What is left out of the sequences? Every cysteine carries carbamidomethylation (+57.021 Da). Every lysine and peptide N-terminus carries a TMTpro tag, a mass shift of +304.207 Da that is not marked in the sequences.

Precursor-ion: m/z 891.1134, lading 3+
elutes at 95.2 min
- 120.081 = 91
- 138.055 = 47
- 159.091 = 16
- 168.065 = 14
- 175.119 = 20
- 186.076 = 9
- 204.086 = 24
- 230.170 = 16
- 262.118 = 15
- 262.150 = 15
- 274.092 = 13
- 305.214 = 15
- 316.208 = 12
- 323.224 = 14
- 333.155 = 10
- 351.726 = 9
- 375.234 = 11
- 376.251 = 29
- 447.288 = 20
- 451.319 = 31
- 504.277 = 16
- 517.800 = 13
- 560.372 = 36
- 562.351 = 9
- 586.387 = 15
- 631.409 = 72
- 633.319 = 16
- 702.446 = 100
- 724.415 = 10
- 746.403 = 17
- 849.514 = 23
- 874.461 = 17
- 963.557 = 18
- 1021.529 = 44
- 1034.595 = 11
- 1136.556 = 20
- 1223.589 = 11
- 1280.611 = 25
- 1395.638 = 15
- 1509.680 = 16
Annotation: 702.45: b5 | 120.08: Imm-F | 631.41: b4 | 1021.53: y8 | 560.37: b3 | 376.25: b1 | 1280.61: y11 | 849.51: b6 | 447.29: b2 | 1136.56: y9 | 175.12: y1 | 963.56: b7 | 874.46: y7 | 746.40: y6 | 504.28: y4 | 633.32: y5 | 1509.68: y13 | 262.12: internal FN | 262.15: y2 | 305.21: tag ion | 1395.64: y12 | 1223.59: y10 | 1034.60: b8 | 375.23: y3 | 333.16: internal AFN
Match: AALAAFNAQNN(deam)GSN(deam)FQLEEISR
Certainty: 0.95
Molecular formula: C109[13C]7H180N30[15N]2O40
Calculated monoisotopic mass: 2670.3210 Da
Error: -1.0 ppm
Intensity explained: 73%
Protein match: Alpha-2-HS-glycoprotein (AHSG, P02765)
Organism: Homo sapiens
Observed mass: 2670.318 Da
Order not fixed by the main ion series: none

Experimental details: The sample comes from Homo sapiens. Proteolytic enzyme: trypsin. Instrument = Orbitrap Exploris 480; fragmentation = HCD.